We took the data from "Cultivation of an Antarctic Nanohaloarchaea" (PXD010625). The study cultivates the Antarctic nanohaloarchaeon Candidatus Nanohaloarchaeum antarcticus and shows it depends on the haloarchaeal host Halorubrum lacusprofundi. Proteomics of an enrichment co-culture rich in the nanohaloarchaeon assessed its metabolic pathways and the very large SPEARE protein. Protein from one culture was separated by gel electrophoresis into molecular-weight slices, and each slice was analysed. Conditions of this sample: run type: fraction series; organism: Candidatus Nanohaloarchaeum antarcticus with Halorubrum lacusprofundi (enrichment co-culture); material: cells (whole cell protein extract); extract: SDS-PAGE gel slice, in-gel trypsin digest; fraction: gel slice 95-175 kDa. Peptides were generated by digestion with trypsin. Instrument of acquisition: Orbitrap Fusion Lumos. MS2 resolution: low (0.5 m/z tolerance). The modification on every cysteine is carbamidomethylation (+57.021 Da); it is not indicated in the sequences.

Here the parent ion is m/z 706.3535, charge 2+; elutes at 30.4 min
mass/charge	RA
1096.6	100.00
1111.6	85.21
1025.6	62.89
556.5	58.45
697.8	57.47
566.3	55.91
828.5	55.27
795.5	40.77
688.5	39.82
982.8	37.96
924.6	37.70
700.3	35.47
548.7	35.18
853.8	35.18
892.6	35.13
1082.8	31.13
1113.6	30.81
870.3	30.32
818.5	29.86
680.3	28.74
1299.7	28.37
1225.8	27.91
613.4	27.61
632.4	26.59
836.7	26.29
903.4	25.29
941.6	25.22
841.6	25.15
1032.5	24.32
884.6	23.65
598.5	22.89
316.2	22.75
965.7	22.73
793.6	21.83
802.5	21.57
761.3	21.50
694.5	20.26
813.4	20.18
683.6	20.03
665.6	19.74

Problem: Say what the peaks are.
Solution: 316.2 b2, 548.7 y9^2, 566.3 y4, 613.4 y10^2, 694.5 y5, 697.8 precursor-H2O^2, 795.5 y6, 924.6 y7, 1025.6 y8, 1096.6 y9, 1225.8 y10

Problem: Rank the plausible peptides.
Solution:
#1 WEATETKPFFR (secure, 99%)

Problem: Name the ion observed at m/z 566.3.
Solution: The ion y4 accounts for m/z 566.3: the last 4 residues (PFFR), charge 1+.